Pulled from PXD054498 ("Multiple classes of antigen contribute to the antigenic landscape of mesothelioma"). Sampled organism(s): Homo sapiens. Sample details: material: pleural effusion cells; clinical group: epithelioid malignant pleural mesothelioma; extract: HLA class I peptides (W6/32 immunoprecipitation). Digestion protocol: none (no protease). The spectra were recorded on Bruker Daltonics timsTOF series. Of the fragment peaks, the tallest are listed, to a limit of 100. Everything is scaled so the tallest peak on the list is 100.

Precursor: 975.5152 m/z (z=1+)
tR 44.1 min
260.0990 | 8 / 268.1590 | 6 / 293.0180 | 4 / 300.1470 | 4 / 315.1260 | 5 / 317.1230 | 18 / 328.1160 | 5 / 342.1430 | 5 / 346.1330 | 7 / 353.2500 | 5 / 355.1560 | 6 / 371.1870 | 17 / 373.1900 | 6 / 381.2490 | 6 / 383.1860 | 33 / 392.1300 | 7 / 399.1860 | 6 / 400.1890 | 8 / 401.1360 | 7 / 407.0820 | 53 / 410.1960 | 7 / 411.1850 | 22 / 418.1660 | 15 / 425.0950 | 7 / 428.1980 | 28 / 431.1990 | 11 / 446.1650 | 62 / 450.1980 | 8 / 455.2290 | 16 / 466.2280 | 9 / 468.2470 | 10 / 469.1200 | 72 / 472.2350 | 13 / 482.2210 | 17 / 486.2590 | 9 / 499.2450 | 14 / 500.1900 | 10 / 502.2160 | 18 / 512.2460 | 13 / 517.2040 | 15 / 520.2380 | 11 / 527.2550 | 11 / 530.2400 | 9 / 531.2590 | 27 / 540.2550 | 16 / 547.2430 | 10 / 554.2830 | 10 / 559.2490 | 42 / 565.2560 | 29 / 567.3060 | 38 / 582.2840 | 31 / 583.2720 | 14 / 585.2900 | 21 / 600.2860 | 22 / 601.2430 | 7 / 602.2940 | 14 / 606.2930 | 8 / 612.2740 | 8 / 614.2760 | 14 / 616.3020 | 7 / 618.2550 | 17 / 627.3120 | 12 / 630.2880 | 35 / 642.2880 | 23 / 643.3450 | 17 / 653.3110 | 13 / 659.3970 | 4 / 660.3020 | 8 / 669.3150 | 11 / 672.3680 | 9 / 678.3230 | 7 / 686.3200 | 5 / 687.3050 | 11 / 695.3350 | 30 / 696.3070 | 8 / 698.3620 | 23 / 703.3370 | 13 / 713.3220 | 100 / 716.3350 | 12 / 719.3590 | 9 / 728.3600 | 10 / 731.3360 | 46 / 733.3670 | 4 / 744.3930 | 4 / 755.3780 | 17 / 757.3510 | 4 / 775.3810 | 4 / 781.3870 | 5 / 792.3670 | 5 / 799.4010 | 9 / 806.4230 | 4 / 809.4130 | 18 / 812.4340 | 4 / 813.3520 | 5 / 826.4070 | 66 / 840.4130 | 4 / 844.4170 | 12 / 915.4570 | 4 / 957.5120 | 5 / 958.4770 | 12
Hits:
* MQGEIATIL 0.99
Chemical formula: C42H74N10O14S
Monoisotopic mass: 974.5107 Da
Mass error: -2.8 ppm
Backbone bonds with an ion: 7 of 8
Fragment assignments: 713.3220 (b7-H2O); 826.4070 (b8-H2O); 446.1650 (b4); 731.3360 (b7); 559.2490 (b5); 630.2880 (b6); 531.2590 (a5); 317.1230 (b3); 371.1870 (internal GEIA); 418.1660 (a4); 602.2940 (a6); 703.3370 (a7); 844.4170 (b8); 958.4770 (prec-NH3); 260.0990 (b2); 612.2740 (b6-H2O); 315.1260 (internal QGE); 957.5120 (prec-H2O); 659.3970 (y6)